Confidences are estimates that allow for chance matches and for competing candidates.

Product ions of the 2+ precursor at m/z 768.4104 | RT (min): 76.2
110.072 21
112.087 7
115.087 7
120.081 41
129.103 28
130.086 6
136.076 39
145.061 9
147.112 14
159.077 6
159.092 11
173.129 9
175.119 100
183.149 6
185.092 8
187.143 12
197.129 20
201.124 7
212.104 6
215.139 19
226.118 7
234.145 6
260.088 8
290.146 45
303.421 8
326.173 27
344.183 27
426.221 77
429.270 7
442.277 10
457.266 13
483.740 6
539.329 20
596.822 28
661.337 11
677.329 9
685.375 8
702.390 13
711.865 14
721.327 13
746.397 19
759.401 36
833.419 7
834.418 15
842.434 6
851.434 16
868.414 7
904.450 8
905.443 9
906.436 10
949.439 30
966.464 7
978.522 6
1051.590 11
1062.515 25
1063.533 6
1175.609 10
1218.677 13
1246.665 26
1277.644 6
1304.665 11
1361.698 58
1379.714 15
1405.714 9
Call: LTELLDLYREDR, 99%
Modifications: none; Mass error: +4.6 ppm; Intensity explained: 65%; From protein: Protein virilizer homolog (VIRMA, Q69YN4); Position in protein: 385-396; Residues the ladder does not order: L7-E10
Annotation: 112.087 Imm-R-NH3, 136.076 Imm-Y, 175.119 y1+, 187.143 a2+, 197.129 b2-H2O+, 215.139 b2+, 290.146 y2+, 326.173 b3-H2O+, 344.183 b3+, 426.221 y6++, 429.270 a4+, 457.266 b4+, 483.740 y7++, 596.822 y9++, 661.337 y10++, 685.375 b6+, 711.865 y11++, 721.327 y5-NH3+, 759.401 prec-H2O++, 833.419 y6-H2O+, 834.418 y6-NH3+, 851.434 y6+, 949.439 y7-NH3+, 966.464 y7+, 1062.515 y8-NH3+, 1175.609 y9-NH3+, 1218.677 a10+, 1246.665 b10+, 1361.698 b11+

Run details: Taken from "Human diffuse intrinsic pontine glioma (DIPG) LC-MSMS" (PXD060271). The sample is from Homo sapiens. Protein cleavage by trypsin. Instrument and fragmentation method: Q Exactive HF, HCD.